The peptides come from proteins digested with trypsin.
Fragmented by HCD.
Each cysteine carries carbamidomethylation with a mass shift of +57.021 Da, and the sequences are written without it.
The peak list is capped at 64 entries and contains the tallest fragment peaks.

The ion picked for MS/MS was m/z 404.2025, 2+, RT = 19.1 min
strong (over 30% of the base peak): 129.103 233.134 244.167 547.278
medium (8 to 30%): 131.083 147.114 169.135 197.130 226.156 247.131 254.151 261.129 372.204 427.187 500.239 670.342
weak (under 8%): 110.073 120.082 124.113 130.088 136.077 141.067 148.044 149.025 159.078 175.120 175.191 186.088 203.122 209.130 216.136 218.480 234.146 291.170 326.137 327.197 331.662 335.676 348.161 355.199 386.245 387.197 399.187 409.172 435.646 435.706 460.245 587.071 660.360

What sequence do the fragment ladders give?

The precursor at m/z 404.2025, charge 2+, has a neutral mass of 806.390 Da.

Start at 19.018 (water plus a proton) and follow the y series from the C-terminus:
y1 147.114: +128.096 = K
y2 244.167: +97.053 = P
y4 460.245: +216.078 = a mass that would fit D + T, or E + S
y5 547.278: +87.033 = S
y6 660.360: +113.082 = L/I
Step from the final y ion to the whole peptide (MH+): 147.04 = M(+15.99)

b ladder from the N-terminus, baseline proton = 1.007:
b2 261.129: +260.122 = a mass that would fit L/I + M(+15.99), or P + Y
b3 348.161: +87.032 = S

These singly charged ions give only part of the sequence: M[Oxidation]LS[216.078 Da]PK. Each L may be isoleucine.

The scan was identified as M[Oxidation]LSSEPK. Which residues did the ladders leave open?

216.078 Da is SE, whose residues add up to 216.075.
The peptide's calculated mass is 806.384 Da.

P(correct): 99%
Peaks accounted for:
* 129.103 = y(1)-H2O
* 130.088 = y(1)-NH3
* 147.114 = y(1)
* 197.130 = b(2)-CH4SO
* 226.156 = y(2)-H2O
* 233.134 = a(2)
* 244.167 = y(2)
* 261.129 = b(2)
* 348.161 = b(3)
* 355.199 = y(3)-H2O
* 372.204 = precursor-CH4SO++
* 460.245 = y(4)
* 500.239 = b(5)-CH4SO
* 547.278 = y(5)
* 660.360 = y(6)